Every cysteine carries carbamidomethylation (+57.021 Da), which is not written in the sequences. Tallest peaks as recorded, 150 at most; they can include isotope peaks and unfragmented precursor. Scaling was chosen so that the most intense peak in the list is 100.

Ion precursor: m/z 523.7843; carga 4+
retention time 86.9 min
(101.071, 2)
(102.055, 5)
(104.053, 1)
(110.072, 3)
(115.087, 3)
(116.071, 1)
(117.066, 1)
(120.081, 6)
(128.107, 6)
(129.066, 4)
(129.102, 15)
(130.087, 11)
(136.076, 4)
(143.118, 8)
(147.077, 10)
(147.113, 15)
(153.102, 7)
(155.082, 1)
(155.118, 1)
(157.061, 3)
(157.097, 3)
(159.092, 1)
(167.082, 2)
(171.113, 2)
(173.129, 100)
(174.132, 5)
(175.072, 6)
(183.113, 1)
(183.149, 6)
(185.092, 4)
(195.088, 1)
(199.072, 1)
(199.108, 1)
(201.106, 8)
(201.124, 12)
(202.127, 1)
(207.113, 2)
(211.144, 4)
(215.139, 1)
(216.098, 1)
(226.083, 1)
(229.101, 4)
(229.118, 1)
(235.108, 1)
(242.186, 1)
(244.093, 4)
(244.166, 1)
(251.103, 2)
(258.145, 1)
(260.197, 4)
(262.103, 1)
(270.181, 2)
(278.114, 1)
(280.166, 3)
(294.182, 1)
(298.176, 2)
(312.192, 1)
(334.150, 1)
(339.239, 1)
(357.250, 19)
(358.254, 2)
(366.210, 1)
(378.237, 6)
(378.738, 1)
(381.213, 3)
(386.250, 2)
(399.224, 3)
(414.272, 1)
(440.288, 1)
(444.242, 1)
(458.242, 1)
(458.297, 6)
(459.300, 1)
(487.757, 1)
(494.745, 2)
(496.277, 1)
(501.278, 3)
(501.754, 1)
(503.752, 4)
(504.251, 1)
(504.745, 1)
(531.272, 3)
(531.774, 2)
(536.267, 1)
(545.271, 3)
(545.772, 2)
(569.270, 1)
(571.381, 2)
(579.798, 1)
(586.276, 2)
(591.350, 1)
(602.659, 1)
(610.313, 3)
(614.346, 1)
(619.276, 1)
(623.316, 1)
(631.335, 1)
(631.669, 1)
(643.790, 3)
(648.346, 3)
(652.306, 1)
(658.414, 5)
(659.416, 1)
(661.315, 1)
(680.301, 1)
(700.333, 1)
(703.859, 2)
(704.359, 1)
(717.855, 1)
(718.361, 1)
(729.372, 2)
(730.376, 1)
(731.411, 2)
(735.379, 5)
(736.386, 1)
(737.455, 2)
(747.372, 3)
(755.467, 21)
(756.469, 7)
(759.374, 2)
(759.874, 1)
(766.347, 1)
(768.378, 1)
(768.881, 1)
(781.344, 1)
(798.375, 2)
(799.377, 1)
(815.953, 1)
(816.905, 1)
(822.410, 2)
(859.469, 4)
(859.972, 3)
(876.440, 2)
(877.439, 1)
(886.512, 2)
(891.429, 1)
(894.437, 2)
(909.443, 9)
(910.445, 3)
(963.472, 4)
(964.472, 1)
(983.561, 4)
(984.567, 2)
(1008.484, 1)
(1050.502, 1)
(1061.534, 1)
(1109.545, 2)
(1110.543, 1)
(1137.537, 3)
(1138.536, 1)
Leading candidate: SLSSSFDRTKPMPSITPLK
ID confidence: high, 99%
Modified residues: none
Mass error: +2.2 ppm
Bond coverage: 12 of 18
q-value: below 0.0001
Source protein: Adhesion G-protein coupled receptor G7 (Adgrg7, Q8BM96)
Residues: 733-751
Species: Mus musculus
Fragment annotation: 104.053 -> imm. M, 120.081 -> imm. F, 129.102 -> y1-H2O, 130.087 -> y1-NH3, 147.077 -> internal SS-CO, 147.113 -> y1, 157.061 -> internal SS-H2O, 157.097 -> internal PS-CO, 167.082 -> internal PS-H2O, 171.113 -> internal TP-CO, 173.129 -> a2, 174.132 -> a2 iso1, 175.072 -> internal SS, 183.113 -> b2-H2O, 183.149 -> internal PL-CO, 185.092 -> internal PS, 199.108 -> internal TP, 201.106 -> internal PM-CO, 201.124 -> b2, 202.127 -> b2 iso1, 207.113 -> internal SF-CO, 211.144 -> internal PL, 215.139 -> internal IT, 229.101 -> internal PM, 235.108 -> internal SF, 242.186 -> y2-H2O, 244.093 -> internal SSS-H2O, 260.197 -> y2, 262.103 -> internal SSS, 280.166 -> internal PSI-H2O, 294.182 -> internal ITP-H2O, 298.176 -> internal PSI, 312.192 -> internal ITP, 339.239 -> y3-H2O, 357.250 -> y3, 358.254 -> y3 iso1, 378.237 -> y7^2, 378.738 -> y7^2 iso1, 386.250 -> internal RTK, 399.224 -> internal PSIT, 440.288 -> y4-H2O, 458.242 -> internal TKPM, 458.297 -> y4, 459.300 -> y4 iso1, 496.277 -> internal PSITP, 501.278 -> internal DRTK, 571.381 -> y5, 631.335 -> y17^3, 631.669 -> y17^3 iso1, 658.414 -> y6, 659.416 -> y6 iso1, 717.855 -> b13^2, 718.361 -> b13^2 iso1, 737.455 -> y7-H2O, 755.467 -> y7, 756.469 -> y7 iso1, 815.953 -> y14^2, 859.469 -> y15^2, 859.972 -> y15^2 iso1, 886.512 -> y8, 983.561 -> y9, 984.567 -> y9 iso1

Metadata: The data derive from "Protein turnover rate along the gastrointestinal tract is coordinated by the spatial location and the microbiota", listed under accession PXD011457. The biological material was derived from Mus musculus. The sample: fraction: SAX fraction pH 11. Digest: trypsin. Fragmented by HCD.